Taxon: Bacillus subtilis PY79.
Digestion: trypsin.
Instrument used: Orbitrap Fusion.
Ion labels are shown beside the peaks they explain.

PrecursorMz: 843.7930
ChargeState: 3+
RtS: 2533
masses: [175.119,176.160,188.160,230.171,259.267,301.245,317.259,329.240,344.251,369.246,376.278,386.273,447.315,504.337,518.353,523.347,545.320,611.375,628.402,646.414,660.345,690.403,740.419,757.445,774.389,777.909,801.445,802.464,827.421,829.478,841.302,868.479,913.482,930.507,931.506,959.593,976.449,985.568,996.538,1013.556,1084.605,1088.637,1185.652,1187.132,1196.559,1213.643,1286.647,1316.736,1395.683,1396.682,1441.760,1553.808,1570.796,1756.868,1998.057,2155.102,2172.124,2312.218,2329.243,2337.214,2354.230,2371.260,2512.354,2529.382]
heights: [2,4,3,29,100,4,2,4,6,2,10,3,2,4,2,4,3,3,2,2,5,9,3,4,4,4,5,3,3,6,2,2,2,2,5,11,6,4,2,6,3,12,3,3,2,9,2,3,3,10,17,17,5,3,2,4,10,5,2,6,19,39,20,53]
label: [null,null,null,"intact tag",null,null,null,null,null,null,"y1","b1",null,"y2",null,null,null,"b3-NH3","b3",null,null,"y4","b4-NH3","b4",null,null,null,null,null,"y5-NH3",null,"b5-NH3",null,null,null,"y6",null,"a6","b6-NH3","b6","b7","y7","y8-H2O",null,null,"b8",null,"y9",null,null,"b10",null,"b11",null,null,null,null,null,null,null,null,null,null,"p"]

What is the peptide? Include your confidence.
- [+229.1629]-RIEEQQAELDEIRGEQK[+229.1629] 99%